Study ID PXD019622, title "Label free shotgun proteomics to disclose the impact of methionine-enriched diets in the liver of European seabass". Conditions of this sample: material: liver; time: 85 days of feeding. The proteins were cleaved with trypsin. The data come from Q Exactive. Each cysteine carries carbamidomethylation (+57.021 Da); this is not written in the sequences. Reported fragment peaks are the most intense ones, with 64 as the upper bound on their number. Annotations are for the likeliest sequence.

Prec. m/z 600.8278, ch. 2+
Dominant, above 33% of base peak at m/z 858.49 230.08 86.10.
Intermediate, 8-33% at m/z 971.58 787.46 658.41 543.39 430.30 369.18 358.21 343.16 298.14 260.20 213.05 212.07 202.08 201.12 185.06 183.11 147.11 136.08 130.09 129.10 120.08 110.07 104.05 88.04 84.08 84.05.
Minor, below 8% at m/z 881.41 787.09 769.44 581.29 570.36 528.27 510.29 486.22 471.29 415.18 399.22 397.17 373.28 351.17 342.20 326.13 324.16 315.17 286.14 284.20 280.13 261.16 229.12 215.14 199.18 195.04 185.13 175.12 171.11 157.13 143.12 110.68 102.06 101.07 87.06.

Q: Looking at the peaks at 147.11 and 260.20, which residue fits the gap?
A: The step is 113.09; leucine or isoleucine (L/I) has residue mass 113.08 and matches it.

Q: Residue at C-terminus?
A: K, that is, lysine.

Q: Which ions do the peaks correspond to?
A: 84.05 immonium E-H2O | 84.08 immonium K-NH3 | 86.10 immonium L/I | 87.06 immonium N | 88.04 a1 | 102.06 immonium E | 129.10 y1-H2O | 130.09 y1-NH3 | 143.12 internal LG-CO | 147.11 y1 | 157.13 internal LA-CO | 171.11 internal LG | 185.13 internal LA | 201.12 internal DL-CO | 202.08 a2 | 212.07 b2-H2O | 213.05 b2-NH3 | 229.12 internal DL | 230.08 b2 | 260.20 y2 | 284.20 internal LGL | 286.14 internal DLG | 315.17 a3 | 326.13 b3-NH3 | 343.16 b3 | 373.28 y3 | 397.17 b4-NH3 | 399.22 internal DLGL | 415.18 internal EDLG | 430.30 y4 | 543.39 y5 | 658.41 y6 | 769.44 y7-H2O | 787.46 y7 | 858.49 y8 | 971.58 y9

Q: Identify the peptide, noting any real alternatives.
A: DNLAEDLGLIK
Match probability: 0.99

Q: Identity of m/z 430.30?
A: That's y4 at m/z 430.30, in other words the last 4 residues (GLIK), charge 1+.